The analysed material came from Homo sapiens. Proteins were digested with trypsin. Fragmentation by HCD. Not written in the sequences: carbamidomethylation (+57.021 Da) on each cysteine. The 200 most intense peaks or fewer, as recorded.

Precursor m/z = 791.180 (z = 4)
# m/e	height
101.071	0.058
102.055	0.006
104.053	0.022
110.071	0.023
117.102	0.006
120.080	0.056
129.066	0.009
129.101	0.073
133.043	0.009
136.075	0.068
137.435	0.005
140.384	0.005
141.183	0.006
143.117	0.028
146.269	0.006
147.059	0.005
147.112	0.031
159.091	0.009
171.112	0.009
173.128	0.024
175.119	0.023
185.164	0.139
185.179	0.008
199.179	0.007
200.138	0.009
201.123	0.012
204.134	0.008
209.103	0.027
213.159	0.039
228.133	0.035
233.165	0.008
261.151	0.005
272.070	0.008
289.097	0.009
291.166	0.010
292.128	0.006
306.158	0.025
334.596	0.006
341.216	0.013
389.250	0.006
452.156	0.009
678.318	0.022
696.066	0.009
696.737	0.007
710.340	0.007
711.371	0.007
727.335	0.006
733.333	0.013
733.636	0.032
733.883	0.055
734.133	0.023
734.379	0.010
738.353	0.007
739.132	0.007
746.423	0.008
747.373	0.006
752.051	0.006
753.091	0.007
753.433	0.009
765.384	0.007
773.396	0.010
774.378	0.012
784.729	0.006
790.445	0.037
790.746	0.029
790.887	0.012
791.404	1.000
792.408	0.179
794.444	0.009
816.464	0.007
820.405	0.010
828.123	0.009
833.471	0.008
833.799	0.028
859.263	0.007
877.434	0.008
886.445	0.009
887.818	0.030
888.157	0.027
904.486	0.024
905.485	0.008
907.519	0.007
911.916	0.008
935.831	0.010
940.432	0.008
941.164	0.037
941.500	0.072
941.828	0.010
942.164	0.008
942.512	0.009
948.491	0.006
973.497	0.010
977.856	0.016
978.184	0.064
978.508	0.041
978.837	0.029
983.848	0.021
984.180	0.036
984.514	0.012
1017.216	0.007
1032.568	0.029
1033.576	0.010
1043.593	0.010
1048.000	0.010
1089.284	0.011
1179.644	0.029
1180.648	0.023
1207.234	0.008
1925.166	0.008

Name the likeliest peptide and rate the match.
LVQCYQNGLPLRDLAQIFKILNLCSGK
Est. probability: 99%

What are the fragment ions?
imm Q (101.071), imm F (120.080), y1-H2O (129.101), imm C(cam) (133.043), imm Y (136.075), y1 (147.112), a2 (185.164), y2 (204.134), b2 (213.159), y3 (291.166), b3 (341.216), IFK internal (389.250), QCY internal (452.156), y6 (678.318), y18³⁺ (696.066), y13²⁺ (746.423), y7-H2O (773.396), y7-NH3 (774.378), y14-NH3²⁺ (794.444), y22³⁺ (833.471), y23³⁺ (887.818), y23³⁺+i (888.157), y8 (904.486), y8+i (905.485), y24³⁺ (941.164), y24³⁺+i (941.500), y24³⁺+2i (941.828), y24³⁺+3i (942.164), y25³⁺ (983.848), y25³⁺+i (984.180), y25³⁺+2i (984.514), y9 (1032.568), y9+i (1033.576), y18²⁺ (1043.593), y10 (1179.644), y10+i (1180.648)